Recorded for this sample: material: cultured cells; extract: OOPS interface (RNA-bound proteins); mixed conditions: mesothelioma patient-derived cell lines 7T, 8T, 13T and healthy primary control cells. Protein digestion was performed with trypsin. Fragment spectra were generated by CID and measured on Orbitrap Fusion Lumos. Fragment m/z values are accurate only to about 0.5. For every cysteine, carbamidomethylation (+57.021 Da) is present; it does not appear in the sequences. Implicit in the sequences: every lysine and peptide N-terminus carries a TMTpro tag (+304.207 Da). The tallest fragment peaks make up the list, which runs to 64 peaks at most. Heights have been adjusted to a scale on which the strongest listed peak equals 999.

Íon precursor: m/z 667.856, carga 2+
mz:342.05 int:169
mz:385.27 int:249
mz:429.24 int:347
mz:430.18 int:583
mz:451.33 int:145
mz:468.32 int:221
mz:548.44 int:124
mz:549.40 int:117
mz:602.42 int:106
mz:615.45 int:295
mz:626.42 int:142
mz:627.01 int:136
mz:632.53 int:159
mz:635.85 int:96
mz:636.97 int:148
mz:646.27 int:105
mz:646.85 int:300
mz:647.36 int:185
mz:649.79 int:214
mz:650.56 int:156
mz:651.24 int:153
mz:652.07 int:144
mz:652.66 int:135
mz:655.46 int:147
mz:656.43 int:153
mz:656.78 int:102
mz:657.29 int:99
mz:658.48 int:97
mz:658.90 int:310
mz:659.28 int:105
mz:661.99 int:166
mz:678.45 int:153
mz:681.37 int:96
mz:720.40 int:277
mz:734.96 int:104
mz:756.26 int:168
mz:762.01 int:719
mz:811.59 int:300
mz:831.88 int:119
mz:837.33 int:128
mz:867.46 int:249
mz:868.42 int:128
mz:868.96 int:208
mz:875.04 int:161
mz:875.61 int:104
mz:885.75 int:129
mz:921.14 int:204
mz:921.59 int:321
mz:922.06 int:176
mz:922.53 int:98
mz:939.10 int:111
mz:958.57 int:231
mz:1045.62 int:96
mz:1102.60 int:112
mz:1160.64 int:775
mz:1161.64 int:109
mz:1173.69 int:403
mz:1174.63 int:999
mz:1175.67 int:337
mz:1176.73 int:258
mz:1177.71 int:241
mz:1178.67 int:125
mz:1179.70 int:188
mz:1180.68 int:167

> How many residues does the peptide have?
It has 8 residues.

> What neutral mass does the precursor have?
The m/z less the proton mass (1.00728), all multiplied by 2, is 1333.697 Da.

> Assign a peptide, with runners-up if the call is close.
#1 YFPVFSDR 0.98

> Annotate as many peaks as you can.
1160.64,b(7)
658.90,parent-H2O++
811.59,b(4)
615.45,b(2)
720.40,y(6)
867.46,y(7)
958.57,b(5)
468.32,b(1)
868.42,y(7) 13C
1161.64,b(7) 13C
1045.62,b(6)